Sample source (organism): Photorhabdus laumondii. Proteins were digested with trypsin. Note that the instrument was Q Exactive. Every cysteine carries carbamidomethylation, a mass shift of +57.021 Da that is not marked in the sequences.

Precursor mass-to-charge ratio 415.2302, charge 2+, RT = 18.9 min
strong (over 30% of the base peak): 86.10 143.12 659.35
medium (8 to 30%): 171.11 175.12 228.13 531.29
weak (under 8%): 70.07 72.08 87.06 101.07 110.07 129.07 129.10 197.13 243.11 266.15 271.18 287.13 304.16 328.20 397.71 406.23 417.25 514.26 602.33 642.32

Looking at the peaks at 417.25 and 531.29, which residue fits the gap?
The gap equals 114.04 and corresponds to asparagine (N), which has a residue mass of 114.04.

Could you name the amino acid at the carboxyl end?
Arginine [R].

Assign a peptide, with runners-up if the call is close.
GLGANIER, 0.99

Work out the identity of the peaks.
175.12 -> y1 +R | 304.16 -> y2 +E | 417.25 -> y3 +I | 531.29 -> y4 +N | 266.15 -> y4²⁺ | 602.33 -> y5 +A | 659.35 -> y6 +G | 171.11 -> b2 +GL | 228.13 -> b3 +G | 287.13 -> y2-NH3 | 514.26 -> y4-NH3 | 642.32 -> y6-NH3 | 143.12 -> a2 | 406.23 -> precursor-H2O²⁺ | 101.07 -> internal-GA-CO | 129.07 -> internal-GA | 243.11 -> internal-GAN | 86.10 -> immonium L/I | 87.06 -> immonium N

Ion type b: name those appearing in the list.
b2 and b3.

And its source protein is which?
UDP-N-acetylglucosamine 1-carboxyvinyltransferase (murA, Q7N068), residues 408 to 415.

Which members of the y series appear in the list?
y1, y2, y3, y4, y5 and y6.

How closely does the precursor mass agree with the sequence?
Error in ppm: +0.6 (calculated m/z 415.2300).